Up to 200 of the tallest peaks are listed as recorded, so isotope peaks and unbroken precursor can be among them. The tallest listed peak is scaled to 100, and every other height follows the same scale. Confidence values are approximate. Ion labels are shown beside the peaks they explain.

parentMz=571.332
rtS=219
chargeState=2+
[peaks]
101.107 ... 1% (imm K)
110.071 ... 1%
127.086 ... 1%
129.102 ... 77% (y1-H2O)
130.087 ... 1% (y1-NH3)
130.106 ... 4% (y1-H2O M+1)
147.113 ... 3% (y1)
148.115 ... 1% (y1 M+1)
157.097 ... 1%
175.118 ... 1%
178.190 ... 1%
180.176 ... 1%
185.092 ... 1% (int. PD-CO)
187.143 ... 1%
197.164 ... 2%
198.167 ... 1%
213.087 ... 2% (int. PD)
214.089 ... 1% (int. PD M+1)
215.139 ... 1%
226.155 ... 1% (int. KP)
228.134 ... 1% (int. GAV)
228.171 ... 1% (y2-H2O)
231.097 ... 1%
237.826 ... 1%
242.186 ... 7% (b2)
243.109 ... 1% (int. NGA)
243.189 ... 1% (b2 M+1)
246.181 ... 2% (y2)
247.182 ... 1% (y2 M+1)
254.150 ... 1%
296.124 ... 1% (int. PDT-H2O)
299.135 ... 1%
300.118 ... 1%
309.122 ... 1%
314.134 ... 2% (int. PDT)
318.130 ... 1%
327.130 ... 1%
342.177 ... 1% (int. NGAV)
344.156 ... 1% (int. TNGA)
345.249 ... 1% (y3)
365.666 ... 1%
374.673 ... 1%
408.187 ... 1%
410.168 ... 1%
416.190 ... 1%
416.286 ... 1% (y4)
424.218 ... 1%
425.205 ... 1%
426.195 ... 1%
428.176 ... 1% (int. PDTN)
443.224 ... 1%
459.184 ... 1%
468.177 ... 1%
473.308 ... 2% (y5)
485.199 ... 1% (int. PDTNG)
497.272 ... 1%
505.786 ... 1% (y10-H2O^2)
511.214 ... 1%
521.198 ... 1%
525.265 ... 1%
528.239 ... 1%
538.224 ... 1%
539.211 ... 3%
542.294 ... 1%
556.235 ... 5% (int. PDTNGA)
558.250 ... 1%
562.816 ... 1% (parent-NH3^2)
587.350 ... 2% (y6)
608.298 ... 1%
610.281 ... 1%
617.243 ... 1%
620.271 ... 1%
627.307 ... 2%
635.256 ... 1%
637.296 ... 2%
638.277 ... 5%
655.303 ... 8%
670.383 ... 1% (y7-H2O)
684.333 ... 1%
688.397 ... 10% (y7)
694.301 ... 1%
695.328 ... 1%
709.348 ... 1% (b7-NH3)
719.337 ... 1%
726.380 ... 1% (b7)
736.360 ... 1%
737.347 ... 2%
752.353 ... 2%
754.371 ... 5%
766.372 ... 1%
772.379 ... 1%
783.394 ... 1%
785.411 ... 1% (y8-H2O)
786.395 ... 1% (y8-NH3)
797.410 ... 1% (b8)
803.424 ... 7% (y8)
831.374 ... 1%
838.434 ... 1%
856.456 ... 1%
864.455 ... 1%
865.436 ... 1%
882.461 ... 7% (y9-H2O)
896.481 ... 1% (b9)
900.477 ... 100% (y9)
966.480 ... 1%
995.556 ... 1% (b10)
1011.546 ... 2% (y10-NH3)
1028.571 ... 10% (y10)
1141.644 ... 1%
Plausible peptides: {"IKPDTNGAVVK": 0.99}
Calculated mass: 1140.6503 Da
Explained intensity: 82%
Bond coverage: 10 of 10
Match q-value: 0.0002
Measured neutral mass: 1140.649 Da

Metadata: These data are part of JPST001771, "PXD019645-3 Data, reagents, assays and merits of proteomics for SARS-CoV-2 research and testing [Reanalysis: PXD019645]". The sample: material: cells. Digestion protease: trypsin. Note that the instrument was Orbitrap Fusion Lumos.